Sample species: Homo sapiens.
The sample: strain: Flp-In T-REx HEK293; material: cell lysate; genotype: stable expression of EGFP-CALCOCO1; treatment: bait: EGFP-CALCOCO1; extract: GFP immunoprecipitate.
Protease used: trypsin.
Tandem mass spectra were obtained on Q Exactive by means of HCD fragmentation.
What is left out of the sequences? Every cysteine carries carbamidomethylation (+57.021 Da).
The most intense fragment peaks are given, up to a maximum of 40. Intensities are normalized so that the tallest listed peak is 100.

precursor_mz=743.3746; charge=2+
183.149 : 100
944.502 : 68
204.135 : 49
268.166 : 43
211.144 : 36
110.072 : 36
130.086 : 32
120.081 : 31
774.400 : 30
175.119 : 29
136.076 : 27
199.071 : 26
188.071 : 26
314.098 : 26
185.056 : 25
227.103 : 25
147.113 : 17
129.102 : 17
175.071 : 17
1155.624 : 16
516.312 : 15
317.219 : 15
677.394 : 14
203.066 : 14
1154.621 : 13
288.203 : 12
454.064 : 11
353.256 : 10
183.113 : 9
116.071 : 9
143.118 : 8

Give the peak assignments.
147.113 is y(1), 204.135 is y(2), 317.219 is y(3), 516.312 is y(5), 774.400 is y(7), 944.502 is y(9), 203.066 is b(2), 129.102 is y(1)-H2O, 130.086 is y(1)-NH3, 185.056 is b(2)-H2O, 314.098 is b(3)-H2O, 175.071 is a(2), 268.166 is int(PLG)

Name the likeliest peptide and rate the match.
DSEPLGIEEAQIGK
Estimated confidence: firm

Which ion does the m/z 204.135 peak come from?
The peak at m/z 204.135 is assigned to y(2), which represents the last 2 residues (GK), charge 1+.

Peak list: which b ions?
b2.